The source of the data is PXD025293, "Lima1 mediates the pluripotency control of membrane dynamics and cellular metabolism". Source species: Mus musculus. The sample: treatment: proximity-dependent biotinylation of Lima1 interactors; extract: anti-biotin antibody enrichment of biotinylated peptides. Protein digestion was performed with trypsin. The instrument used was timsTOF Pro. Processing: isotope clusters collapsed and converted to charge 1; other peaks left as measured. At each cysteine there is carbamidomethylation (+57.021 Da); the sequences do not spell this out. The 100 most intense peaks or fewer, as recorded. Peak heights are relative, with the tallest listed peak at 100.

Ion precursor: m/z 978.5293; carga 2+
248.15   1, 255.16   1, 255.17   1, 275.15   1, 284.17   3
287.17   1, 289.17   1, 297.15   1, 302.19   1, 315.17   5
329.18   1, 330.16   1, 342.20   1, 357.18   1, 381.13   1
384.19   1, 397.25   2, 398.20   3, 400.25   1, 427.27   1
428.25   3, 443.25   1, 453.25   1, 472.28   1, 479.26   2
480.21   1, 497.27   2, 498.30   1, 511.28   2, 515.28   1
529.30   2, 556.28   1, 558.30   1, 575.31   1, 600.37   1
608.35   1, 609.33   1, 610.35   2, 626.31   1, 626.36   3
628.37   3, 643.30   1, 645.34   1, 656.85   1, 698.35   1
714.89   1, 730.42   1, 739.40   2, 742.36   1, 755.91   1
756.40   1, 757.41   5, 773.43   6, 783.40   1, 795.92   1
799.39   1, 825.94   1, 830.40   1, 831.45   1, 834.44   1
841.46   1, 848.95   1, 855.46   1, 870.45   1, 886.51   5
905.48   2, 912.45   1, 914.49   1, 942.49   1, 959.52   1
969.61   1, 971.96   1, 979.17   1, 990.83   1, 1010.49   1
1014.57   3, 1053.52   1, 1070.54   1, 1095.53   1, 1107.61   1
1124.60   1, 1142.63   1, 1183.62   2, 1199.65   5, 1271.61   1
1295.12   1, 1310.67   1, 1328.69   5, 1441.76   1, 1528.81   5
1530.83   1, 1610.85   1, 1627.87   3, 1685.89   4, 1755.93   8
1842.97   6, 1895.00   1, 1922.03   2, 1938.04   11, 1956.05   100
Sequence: LSQVLRDLEEESTPIVK, high, 90%
Mods: none; Molecular formula: C85H146N22O30; Monoisotopic mass: 1955.0575 Da; Mass error: -6.9 ppm; Share of listed intensity explained: 55%; Bonds covered: 6 of 16; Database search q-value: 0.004
Fragment annotation:
mz,ion
1956.05,prec
1755.93,y(15)
773.43,y(7)
1842.97,y(16)
1528.81,y(13)
428.25,b(4)
1627.87,y(14)
905.48,b(16) 2+
1183.62,b(10)
400.25,a(4)
1610.85,y(14)-NH3
756.40,y(7)-NH3
742.36,b(13)-NH3 2+